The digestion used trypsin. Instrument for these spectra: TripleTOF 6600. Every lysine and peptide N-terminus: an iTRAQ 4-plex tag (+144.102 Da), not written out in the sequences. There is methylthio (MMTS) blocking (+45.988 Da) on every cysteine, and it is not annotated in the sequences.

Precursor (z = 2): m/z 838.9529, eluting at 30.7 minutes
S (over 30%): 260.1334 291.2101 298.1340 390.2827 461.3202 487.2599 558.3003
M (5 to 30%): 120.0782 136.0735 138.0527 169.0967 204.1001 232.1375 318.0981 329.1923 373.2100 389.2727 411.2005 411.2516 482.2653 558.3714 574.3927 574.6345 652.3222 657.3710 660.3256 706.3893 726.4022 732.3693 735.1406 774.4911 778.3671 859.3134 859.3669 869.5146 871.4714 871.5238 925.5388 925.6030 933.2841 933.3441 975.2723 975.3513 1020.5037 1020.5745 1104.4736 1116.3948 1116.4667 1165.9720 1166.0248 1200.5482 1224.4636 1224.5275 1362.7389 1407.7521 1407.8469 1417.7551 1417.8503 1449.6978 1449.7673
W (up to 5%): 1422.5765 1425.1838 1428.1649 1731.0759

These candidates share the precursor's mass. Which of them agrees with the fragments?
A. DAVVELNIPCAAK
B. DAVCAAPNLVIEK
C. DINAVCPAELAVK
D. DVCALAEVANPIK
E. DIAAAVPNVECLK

C: DINAVCPAELAVK.

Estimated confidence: firm
Matched peaks:
int(PA) 169.0967
a1 232.1375
b1 260.1334
y1 291.2101
y2 390.2827
y3 461.3202
b3 487.2599
b4 558.3003
b5 657.3710
y6 774.4911
y7 871.5238
y12 1417.7551